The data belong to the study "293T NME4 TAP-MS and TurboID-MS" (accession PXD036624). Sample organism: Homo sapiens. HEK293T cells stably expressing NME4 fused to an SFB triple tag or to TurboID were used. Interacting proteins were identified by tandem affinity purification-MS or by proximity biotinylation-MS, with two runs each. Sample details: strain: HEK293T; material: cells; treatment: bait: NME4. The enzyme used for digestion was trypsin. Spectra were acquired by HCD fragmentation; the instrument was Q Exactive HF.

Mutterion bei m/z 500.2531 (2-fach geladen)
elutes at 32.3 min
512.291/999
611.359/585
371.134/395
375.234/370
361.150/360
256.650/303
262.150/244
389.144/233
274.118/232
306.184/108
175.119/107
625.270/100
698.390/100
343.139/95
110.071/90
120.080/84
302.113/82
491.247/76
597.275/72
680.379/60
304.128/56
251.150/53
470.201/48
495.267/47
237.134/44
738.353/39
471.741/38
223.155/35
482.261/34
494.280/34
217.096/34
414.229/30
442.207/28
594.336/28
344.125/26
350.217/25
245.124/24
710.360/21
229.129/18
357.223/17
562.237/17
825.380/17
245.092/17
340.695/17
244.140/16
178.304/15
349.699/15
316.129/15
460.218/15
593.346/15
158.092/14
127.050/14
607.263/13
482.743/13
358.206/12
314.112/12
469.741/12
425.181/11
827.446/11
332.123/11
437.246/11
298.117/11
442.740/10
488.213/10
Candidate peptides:
1) GDFS(-18.01)VHISR: low, 40%
2) GD(-18.01)FSVHISR: very low, 25%
3) something unlisted: very low, 35%
Observed mass: 998.492 Da
Ions assigned (first sequence): y(4) = 512.29, y(5) = 611.36, b(4)-H2O = 371.13, y(3) = 375.23, a(4) = 361.15, y(4)^2+ = 256.65, y(2) = 262.15, b(4) = 389.14, y(5)^2+ = 306.18, y(1) = 175.12, b(6) = 625.27, imm H = 110.07, imm F = 120.08, b(3)-H2O = 302.11, prec-H2O^2+ = 491.25, a(6) = 597.28, y(6) = 680.38, internal HI = 251.15, b(5)-H2O = 470.20, y(4)-NH3 = 495.27, internal VH = 237.13, b(7) = 738.35, y(8)^2+ = 471.74, internal HI-CO = 223.16, y(4)-H2O = 494.28, internal FS(-18.01) = 217.10, y(7)^2+ = 414.23, y(5)-NH3 = 594.34, internal VHI = 350.22, y(2)-NH3 = 245.12, a(7) = 710.36, y(3)-H2O = 357.22, b(8) = 825.38, y(6)^2+ = 340.70, y(2)-H2O = 244.14, a(5) = 460.22, y(5)-H2O = 593.35, y(1)-NH3 = 158.09, b(6)-H2O = 607.26, y(3)-NH3 = 358.21, internal DFS(-18.01)-H2O = 314.11, y(7) = 827.45, internal DFS(-18.01) = 332.12, internal VHIS = 437.25, b(5) = 488.21